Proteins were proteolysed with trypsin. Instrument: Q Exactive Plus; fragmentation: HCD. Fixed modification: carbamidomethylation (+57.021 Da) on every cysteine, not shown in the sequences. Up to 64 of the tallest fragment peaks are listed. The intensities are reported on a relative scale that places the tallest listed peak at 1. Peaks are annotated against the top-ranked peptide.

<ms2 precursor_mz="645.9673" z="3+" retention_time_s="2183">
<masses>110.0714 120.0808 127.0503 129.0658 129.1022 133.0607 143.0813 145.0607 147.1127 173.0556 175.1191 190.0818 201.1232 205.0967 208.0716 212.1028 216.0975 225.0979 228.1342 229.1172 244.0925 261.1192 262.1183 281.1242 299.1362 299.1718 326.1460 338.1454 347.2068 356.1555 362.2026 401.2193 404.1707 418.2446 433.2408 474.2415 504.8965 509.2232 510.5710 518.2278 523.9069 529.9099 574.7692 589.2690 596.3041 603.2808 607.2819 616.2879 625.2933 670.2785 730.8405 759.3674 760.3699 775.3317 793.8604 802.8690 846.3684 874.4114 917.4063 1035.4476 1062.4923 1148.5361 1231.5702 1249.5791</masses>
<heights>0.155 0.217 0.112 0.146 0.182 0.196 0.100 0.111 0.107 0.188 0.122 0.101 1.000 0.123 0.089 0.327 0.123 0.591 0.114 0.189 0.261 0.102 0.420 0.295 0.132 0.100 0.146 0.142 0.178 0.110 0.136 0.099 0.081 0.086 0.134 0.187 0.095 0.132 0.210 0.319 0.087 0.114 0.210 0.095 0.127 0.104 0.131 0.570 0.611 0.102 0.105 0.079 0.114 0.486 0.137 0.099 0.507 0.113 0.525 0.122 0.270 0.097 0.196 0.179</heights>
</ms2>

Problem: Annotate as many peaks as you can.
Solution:
ion	m/z
imm(H)	110.0714
y1+	133.0607
y2-NH3+	173.0556
y2+	190.0818
internal SGA	216.0975
b2+	225.0979
y3-NH3+	244.0925
y3+	261.1192
internal PNS-H2O	281.1242
internal PNS	299.1362
b3+	326.1460
internal PNSG	356.1555
b8++	404.1707
b10-H2O++	509.2232
b10++	518.2278
b11++	574.7692
b12-H2O++	616.2879
b12++	625.2933
b7+	670.2785
b14++	730.8405
b16-H2O++	793.8604
b16++	802.8690
b10+	1035.4476
b11+	1148.5361
b12-H2O+	1231.5702
b12+	1249.5791

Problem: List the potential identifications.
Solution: SHTSEGAHLDITPNSGAAGN
ID confidence: 0.99